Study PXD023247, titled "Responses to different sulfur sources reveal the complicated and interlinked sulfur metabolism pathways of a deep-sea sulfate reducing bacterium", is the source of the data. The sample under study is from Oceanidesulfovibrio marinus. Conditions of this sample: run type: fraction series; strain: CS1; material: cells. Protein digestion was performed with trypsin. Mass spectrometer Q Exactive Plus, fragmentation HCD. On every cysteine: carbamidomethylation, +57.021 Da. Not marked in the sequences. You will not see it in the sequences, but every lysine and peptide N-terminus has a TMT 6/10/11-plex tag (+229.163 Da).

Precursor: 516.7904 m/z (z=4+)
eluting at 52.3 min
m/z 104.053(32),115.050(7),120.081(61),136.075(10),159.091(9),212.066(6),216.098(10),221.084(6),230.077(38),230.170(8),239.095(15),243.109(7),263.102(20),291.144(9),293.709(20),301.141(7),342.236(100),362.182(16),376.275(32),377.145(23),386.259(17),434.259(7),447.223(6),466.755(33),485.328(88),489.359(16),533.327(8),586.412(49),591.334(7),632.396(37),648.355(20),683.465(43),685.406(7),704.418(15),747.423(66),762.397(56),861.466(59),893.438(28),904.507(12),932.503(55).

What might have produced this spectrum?
GFVDNMVAGGGFPPIK
Probability: 99%
Alternatives: none close

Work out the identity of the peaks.
376.275 -> y1, 489.359 -> y2, 586.412 -> y3, 293.709 -> y3²⁺, 683.465 -> y4, 342.236 -> y4²⁺, 434.259 -> b2, 533.327 -> b3, 648.355 -> b4, 762.397 -> b5, 893.438 -> b6, 115.050 -> internal-GG, 230.077 -> internal-DN, 243.109 -> internal-AGGG, 104.053 -> immonium M, 120.081 -> immonium F, 230.170 -> cleaved tag

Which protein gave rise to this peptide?
Multidrug transporter (DQK91_16395, A0A6P1ZCX5), residues 54 to 69.